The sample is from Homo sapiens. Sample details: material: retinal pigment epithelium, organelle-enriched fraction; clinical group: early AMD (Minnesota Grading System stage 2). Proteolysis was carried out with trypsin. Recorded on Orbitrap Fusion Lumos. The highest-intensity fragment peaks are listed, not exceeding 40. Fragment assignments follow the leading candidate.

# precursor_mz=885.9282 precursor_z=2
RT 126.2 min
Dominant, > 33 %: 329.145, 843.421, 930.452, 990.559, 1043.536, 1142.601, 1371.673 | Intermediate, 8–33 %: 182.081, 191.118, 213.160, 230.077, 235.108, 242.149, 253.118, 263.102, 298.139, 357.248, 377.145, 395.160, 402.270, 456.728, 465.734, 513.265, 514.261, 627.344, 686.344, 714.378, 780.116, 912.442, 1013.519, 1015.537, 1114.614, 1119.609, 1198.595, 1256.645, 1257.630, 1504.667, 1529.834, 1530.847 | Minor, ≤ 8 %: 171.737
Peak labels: 182.081 y1 +Y | 253.118 y2 +A | 514.261 b4 | 627.344 b5 +L | 714.378 b6 +S | 843.421 b7 +E | 930.452 b8 +S | 465.734 b8^2 | 1043.536 b9 +I | 1142.601 b10 +V | 1256.645 b11 +N | 1371.673 b12 +D | 686.344 b12^2 | 235.108 y2-H2O | 912.442 b8-H2O | 456.728 b8-H2O^2 | 513.265 b9-H2O^2 | 1015.537 a9 | 1114.614 a10 | 213.160 int. IV | 230.077 int. ND | 263.102 int. DF | 329.145 int. VND | 377.145 int. NDF
Best candidate: RLEDLSESIVNDFAY
Confidence in the match: almost certain
Could also be: none in contention
PTMs: none
Molecular formula: C78H119N19O28
Mass error: -3.0 ppm
Backbone bonds with an ion: 11 of 14
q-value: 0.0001
Protein: Transmembrane emp24 domain-containing protein 10 (TMED10, P49755)
Location: 153-167
Taxon: Homo sapiens
Residues whose order the peaks leave open: R1-D4